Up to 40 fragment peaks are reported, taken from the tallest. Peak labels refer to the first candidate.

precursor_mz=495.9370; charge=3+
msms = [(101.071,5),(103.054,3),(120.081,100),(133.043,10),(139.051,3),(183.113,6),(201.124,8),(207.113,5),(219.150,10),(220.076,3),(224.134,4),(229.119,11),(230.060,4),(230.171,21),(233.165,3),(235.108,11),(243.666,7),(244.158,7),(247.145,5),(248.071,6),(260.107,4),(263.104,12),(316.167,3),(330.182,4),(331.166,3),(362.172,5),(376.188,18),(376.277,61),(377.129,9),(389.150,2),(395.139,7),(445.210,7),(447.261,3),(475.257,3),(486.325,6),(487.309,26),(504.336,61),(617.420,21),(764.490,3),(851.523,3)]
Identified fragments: y1+ +K[TMT6plex] at 376.277; y2+ +Q at 504.336; y3+ +L at 617.420; y4+ +F at 764.490; y5+ +S at 851.523; b2+ +LD at 229.119; b3+ +F at 376.188; b4+ +V at 475.257; y2-H2O+ at 486.325; y2-NH3+ at 487.309; y2-NH3++ at 244.158; a2+ at 201.124; a4+ at 447.261; int SF-CO at 207.113; int FV-CO at 219.150; int C[Carbamidomethyl]S-CO at 220.076; int C[Carbamidomethyl]S-H2O at 230.060; int SF at 235.108; int FV at 247.145; int C[Carbamidomethyl]S at 248.071; int VC[Carbamidomethyl] at 260.107; int DF at 263.104; int DFV at 362.172; int C[Carbamidomethyl]SF-H2O at 377.129; int C[Carbamidomethyl]SF at 395.139; immonium Q at 101.071; immonium F at 120.081; immonium C(cam) at 133.043; whole tag at 230.171
Candidates, best first:
1. LDFVC[Carbamidomethyl]SFLQK[TMT6plex] (very high, 99%)
Modifications: carbamidomethylation on C5 and a TMT 6/10/11-plex tag on K10
Theoretical neutral mass: 1484.7900 Da
Error: -0.6 ppm
Matched intensity: 91%
Bonds covered: 8 of 9
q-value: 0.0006
Taxon: Homo sapiens

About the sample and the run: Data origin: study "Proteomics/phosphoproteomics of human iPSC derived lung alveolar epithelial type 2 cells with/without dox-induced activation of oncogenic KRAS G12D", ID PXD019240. The sample comes from Homo sapiens. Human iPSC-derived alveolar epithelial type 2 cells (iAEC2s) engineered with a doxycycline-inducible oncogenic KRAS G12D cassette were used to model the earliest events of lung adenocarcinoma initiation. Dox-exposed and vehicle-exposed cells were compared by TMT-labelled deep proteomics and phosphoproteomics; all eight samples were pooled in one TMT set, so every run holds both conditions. Experimental condition: strain: iPSC line with NKX2-1 GFP and SFTPC tdTomato reporters; material: iPSC-derived alveolar epithelial type 2 cells; genotype: doxycycline-inducible KRAS G12D in AAVS1; extract: whole proteome; tmt mix: doxycycline vs vehicle. Proteins were proteolysed with trypsin. Data acquired on Q Exactive HF-X. The software merged each recognised isotope cluster into one peak at charge 1.